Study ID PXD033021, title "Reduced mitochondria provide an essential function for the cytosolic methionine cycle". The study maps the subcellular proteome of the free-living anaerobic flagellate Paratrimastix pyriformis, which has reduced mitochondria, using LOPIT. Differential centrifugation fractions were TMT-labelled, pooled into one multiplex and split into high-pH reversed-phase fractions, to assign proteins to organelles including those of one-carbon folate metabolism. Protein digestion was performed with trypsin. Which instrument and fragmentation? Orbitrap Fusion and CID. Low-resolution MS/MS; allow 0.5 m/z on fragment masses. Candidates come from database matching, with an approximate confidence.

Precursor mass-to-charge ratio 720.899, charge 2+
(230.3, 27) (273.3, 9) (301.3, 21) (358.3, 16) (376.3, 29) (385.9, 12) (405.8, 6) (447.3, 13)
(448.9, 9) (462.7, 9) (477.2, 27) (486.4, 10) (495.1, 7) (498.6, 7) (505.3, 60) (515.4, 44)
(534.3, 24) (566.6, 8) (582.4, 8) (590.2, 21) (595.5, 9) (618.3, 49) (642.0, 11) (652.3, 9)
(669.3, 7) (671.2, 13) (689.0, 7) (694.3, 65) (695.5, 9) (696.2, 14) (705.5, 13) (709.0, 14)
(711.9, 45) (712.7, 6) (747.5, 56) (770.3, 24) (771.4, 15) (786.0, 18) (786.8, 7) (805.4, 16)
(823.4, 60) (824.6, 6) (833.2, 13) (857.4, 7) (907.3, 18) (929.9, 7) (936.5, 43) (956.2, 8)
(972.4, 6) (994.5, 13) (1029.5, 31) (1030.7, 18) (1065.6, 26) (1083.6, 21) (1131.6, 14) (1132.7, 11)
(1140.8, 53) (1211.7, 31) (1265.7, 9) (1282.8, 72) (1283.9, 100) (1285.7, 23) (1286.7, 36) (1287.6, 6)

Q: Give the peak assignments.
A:
- 376.3: y1
- 447.3: y2
- 534.3: y3
- 694.3: y4
- 823.4: y5
- 936.5: y6
- 1083.6: y7
- 1140.8: y8
- 301.3: b1
- 358.3: b2
- 505.3: b3
- 618.3: b4
- 747.5: b5
- 994.5: b7
- 1065.6: b8
- 805.4: y5-H2O
- 273.3: a1
- 477.2: a3
- 711.9: prec-H2O^2
- 695.5: y4 iso1

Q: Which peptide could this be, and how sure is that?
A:
1. [+229.1629]-AGFIEC[+57.0215]SAK[+229.1629], 99%